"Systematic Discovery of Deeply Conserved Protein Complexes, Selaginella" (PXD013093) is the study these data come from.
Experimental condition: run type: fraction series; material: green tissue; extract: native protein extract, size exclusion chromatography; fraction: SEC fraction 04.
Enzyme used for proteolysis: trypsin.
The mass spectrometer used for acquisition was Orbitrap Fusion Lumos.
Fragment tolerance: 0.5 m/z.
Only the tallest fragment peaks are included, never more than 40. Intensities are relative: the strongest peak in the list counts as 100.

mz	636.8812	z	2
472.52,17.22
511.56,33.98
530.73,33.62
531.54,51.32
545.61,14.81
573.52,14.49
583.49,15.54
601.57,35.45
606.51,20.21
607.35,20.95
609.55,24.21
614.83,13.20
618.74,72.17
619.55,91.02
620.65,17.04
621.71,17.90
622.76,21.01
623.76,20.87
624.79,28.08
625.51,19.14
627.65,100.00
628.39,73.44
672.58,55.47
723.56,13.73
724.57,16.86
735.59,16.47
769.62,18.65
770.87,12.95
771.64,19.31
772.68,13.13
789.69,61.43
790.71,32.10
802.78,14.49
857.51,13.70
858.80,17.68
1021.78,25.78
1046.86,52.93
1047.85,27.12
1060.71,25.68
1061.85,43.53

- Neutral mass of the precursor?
  That works out to 1271.748 Da: (m/z − 1.00728) × 2.

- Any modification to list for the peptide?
  No, there is none to report.

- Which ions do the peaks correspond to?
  {"672.58": "y6", "1046.86": "y10", "601.57": "y5 or b6", "1047.85": "y10 13C", "771.64": "y7", "858.80": "y8", "472.52": "y4", "583.49": "b6-H2O or y5-H2O", "573.52": "a6"}

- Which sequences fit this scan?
  1. LLSTSVAEALLR | 0.99